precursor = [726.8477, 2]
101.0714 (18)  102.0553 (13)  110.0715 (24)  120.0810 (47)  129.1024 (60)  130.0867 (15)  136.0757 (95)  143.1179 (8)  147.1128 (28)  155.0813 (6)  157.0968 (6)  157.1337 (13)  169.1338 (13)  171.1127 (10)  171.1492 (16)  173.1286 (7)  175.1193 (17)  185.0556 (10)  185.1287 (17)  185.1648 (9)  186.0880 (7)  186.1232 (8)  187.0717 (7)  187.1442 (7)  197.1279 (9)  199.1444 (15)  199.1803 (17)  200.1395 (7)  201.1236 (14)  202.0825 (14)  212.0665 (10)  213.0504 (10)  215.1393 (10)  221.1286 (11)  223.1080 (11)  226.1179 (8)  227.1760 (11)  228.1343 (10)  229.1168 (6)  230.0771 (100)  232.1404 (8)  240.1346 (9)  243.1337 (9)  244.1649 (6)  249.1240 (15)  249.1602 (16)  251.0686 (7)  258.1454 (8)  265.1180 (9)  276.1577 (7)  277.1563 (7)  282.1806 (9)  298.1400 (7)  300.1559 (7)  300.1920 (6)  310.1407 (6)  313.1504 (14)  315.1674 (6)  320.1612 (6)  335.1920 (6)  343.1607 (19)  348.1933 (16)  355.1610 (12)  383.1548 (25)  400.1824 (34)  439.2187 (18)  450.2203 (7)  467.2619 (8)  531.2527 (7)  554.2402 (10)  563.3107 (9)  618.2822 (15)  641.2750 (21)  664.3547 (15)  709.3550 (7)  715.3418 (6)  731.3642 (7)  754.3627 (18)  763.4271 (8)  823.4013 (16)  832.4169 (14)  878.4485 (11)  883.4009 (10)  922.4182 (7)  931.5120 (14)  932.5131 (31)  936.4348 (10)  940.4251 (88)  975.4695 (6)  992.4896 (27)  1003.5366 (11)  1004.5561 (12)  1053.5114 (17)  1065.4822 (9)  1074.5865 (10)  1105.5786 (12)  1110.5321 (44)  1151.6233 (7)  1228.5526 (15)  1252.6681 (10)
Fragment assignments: 147.11 -> y1 +K, 276.16 -> y2 +E, 439.22 -> y3 +Y, 554.24 -> y4 +D, 641.28 -> y5 +S, 754.36 -> y6 +L, 883.40 -> y7 +E, 940.43 -> y8 +G, 1053.51 -> y9 +I, 1110.53 -> y10 +G, 230.08 -> b2 +DN, 343.16 -> b3 +L, 400.18 -> b4 +G, 129.10 -> y1-H2O, 130.09 -> y1-NH3, 258.15 -> y2-H2O, 922.42 -> y8-H2O, 212.07 -> b2-H2O, 213.05 -> b2-NH3, 383.15 -> b4-NH3, 202.08 -> a2, 315.17 -> a3, 228.13 -> int GIG, 300.16 -> int IGE, 102.06 -> imm. E, 136.08 -> imm. Y
Best hit: DNLGIGELSDYEK
Confidence in the match: near certain
Mass error: +2.0 ppm | Bond coverage: 11 of 12 | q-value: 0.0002 | Observed mass: 1451.681 Da | Order not shown by the fragments: D1-N2

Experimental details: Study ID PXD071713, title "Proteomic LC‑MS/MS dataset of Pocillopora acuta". Organism: Pocillopora acuta. Proteolytic enzyme: trypsin. How were the spectra acquired? On Q Exactive HF, using HCD.